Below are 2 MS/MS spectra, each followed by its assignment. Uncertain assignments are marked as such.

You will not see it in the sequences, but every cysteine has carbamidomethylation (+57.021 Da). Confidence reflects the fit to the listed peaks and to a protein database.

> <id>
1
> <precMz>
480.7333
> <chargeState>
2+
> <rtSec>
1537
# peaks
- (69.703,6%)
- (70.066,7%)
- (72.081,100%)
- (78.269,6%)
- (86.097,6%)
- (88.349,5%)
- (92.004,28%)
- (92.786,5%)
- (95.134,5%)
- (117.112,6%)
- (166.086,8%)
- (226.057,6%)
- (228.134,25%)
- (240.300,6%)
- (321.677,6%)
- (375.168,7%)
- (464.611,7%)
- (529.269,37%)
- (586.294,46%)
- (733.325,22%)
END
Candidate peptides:
- AGVM[Oxidation]GPP[Oxidation]GSR	doubtful, 35%
Neutral mass: 959.452 Da
Ion assignments:
72.081  imm(V)
586.294  y6
529.269  y5
228.134  b3
733.325  y7
375.168  b4
70.066  imm(P)

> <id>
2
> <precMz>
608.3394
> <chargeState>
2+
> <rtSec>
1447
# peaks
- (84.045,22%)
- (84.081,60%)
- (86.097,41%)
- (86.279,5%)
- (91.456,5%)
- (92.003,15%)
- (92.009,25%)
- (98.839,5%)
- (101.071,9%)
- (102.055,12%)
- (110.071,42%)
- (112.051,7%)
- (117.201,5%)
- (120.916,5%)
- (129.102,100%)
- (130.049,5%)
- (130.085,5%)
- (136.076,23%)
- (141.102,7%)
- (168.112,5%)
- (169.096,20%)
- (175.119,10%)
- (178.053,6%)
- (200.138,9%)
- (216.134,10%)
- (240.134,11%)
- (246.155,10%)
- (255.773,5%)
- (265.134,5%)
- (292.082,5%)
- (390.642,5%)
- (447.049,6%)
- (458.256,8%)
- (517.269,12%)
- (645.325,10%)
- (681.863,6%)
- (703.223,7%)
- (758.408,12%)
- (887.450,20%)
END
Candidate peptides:
- LSKELQAAQ[Deamidated]AR	fairly confident, 95%
PTMs: deamidation on Q9
From protein: Apolipoprotein E (APOE, P02649)
Neutral mass: 1214.664 Da
Residues the ladder does not order: L1-K3, A7-Q9
Ion assignments:
84.081  imm(K-NH3)
86.097  imm(L/I)
84.045  imm(E-H2O)
887.450  y8
517.269  y5
758.408  y7
102.055  imm(E)
645.325  y6
246.155  y2
175.119  y1
101.071  imm(Q)
458.256  b4

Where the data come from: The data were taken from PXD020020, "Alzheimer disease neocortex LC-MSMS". The specimen is from Homo sapiens. Digestion was done with trypsin. Run on Q Exactive, fragmented with HCD.